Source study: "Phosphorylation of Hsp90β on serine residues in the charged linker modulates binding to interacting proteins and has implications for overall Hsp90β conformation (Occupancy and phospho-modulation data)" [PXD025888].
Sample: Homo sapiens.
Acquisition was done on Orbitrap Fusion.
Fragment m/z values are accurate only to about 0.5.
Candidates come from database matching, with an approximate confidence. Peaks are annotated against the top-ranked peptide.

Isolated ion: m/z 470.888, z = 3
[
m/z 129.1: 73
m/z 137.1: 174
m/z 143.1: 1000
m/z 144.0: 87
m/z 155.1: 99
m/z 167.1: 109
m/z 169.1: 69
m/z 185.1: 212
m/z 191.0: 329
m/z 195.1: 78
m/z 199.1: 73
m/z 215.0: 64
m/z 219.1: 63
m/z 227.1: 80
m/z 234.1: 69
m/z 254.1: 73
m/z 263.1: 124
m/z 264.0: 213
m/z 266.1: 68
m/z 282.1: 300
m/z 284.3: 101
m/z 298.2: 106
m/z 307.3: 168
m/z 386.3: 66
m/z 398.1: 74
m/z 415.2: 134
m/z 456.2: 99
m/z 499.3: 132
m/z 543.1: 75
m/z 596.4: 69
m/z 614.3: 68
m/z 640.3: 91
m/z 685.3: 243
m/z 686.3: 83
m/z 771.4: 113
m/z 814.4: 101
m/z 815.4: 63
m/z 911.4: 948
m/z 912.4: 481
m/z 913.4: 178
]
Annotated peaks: {"y1 +R[Label:13C(6)15N(4)]": 185.1, "y2 +V": 284.3, "y2²⁺": 143.1, "y3 +M": 415.2, "y4 +Q": 543.1, "y5 +A": 614.3, "y6 +A": 685.3, "y7 +E": 814.4, "y8 +P": 911.4, "y8²⁺": 456.2, "b2 +SM": 219.1, "y1-H2O": 167.1, "y2-H2O": 266.1, "a2": 191.0, "y6+i": 686.3, "y7+i": 815.4, "y8+i": 912.4}
Candidate peptides:
1. SMSGHPEAAQMVR[Label:13C(6)15N(4)], 99%
Modified residues: a heavy SILAC label on R13
Intensity explained: 62%
Cleavages seen: 9 of 12
Protein's organism: Homo sapiens
Precursor neutral mass: 1409.642 Da